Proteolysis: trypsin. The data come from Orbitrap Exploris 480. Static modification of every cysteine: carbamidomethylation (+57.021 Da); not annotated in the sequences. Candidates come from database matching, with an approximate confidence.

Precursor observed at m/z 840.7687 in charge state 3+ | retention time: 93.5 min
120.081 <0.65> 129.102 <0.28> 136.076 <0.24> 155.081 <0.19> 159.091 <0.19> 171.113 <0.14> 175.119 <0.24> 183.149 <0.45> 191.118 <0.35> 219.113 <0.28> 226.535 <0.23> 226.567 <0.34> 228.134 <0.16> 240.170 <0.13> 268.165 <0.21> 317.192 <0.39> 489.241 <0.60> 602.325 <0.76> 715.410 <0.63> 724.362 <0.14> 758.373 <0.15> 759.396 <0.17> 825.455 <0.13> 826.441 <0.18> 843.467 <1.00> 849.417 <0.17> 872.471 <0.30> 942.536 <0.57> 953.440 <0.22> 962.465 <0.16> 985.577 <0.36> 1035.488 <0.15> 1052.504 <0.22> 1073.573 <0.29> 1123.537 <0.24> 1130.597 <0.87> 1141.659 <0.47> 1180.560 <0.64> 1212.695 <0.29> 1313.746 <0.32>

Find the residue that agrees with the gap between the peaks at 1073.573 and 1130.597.
Observed 57.024, residue mass 57.021, matched to glycine (G).

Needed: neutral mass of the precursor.
2519.284 Da = 3 × (m/z − 1.00728).

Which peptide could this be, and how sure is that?
1. AFFGGSKEEVAGPIGMVQIIGDAAR | 0.99

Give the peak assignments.
ion	m/z
y8	843.467
y11	1130.597
y6	602.325
immonium F	120.081
b12	1180.560
y7	715.410
y5	489.241
y9	942.536
y3	317.192
a2	191.118
y10	1073.573
b2	219.113
b11	1123.537
y1	175.119
b10	1052.504
b9	953.440
int. GPI	268.165
int. GP	155.081
y8-17	826.441
int. VQ	228.134
b15(2+)	724.362
int. VA	171.113
y8-18	825.455